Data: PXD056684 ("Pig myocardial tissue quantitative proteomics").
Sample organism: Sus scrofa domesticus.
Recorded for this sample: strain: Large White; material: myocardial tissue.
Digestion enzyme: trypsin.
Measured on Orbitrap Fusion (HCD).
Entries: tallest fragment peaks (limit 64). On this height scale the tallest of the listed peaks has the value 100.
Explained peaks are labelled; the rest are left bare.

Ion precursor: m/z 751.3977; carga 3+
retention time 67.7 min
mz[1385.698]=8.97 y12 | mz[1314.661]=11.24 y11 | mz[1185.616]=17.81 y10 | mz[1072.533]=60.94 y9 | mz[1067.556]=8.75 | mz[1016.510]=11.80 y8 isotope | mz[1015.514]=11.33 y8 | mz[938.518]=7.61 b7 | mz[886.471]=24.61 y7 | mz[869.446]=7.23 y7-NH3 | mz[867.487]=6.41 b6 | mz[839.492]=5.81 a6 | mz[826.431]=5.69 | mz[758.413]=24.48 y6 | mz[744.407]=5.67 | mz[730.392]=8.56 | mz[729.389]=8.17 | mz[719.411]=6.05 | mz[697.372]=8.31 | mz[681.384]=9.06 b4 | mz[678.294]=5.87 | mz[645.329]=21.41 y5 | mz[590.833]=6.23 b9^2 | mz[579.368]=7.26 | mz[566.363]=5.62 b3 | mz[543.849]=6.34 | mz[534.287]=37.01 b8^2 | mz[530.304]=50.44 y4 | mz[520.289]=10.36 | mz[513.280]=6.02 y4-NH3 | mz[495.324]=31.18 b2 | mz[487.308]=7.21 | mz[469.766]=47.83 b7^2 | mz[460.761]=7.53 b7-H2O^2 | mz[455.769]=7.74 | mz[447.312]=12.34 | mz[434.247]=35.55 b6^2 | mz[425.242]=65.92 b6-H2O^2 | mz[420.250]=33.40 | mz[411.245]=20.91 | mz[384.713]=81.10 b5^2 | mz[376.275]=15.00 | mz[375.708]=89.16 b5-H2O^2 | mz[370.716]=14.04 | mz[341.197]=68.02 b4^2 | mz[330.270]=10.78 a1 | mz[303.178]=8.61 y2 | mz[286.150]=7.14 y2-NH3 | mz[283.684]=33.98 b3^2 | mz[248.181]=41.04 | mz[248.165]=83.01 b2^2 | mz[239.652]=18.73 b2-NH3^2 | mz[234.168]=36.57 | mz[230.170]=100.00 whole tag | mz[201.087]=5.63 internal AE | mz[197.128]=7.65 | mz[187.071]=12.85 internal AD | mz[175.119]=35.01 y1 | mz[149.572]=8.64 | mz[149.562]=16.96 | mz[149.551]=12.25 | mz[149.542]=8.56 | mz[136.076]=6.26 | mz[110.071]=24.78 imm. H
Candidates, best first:
* [TMT6plex]-KHADSVAELGEQIDNLQR [0.95]
Modifications: a TMT 6/10/11-plex tag on the N-terminus; Formula: C92[13C]4H159N28[15N]O33; Calculated mass: 2251.1760 Da; Error: -2.1 ppm; Bond coverage: 15 of 17; Observed mass: 2251.171 Da